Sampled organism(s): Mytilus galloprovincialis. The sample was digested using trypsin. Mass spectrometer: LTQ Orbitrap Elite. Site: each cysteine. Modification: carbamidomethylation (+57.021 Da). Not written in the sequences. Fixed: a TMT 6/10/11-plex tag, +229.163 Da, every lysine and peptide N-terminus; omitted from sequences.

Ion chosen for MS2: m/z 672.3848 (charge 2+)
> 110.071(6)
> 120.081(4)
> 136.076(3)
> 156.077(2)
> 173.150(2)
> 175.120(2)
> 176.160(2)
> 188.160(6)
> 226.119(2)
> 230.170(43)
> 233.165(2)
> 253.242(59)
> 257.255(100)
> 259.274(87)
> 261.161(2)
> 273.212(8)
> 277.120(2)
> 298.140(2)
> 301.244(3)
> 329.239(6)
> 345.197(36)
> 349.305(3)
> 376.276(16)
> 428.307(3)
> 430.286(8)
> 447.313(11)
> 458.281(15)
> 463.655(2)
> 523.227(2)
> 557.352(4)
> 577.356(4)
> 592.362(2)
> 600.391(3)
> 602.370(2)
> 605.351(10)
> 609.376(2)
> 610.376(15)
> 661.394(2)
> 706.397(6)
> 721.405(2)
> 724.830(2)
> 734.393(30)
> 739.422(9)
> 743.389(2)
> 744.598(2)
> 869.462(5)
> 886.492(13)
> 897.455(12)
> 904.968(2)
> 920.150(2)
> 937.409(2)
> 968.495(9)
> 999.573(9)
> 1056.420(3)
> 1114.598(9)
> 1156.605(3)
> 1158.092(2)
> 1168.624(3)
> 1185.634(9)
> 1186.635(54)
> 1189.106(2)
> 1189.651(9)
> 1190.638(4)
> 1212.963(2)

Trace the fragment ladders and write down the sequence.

Precursor (2+) at m/z 672.3848: neutral mass 1342.755 Da.

Beginning at water plus a proton (19.018), read the y ions from the C-terminus:
y1 376.276: +357.258 = K(+229.16)
y2 447.313: +71.037 = A
y3 610.376: +163.063 = Y
y4 739.422: +129.046 = E
y5 886.492: +147.070 = F
y6 999.573: +113.081 = L/I
MH+ exceeds the last y ion by 344.19, corresponding to D with the terminal +229.16

The b series goes from the N-terminus, and its starting value is a proton (1.007):
b1 345.197: +344.190 = D with the terminal +229.16
b2 458.281: +113.084 = L/I
b3 605.351: +147.070 = F
b4 734.393: +129.042 = E
b5 897.455: +163.062 = Y
b6 968.495: +71.040 = A
Difference between MH+ less water and the last b ion: 357.26 = K(+229.16)

DLFEYAK matches; calculated mass 1342.754 Da. These steps cannot tell L from I.

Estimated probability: 0.99
Interpreted peaks: 120.081 = F immonium | 136.076 = Y immonium | 230.170 = intact tag | 345.197 = b(1) | 376.276 = y(1) | 430.286 = a(2) | 447.313 = y(2) | 458.281 = b(2) | 577.356 = a(3) | 592.362 = y(3)-18 | 605.351 = b(3) | 610.376 = y(3) | 706.397 = a(4) | 721.405 = y(4)-18 | 734.393 = b(4) | 739.422 = y(4) | 869.462 = y(5)-17 | 886.492 = y(5) | 897.455 = b(5) | 968.495 = b(6) | 999.573 = y(6)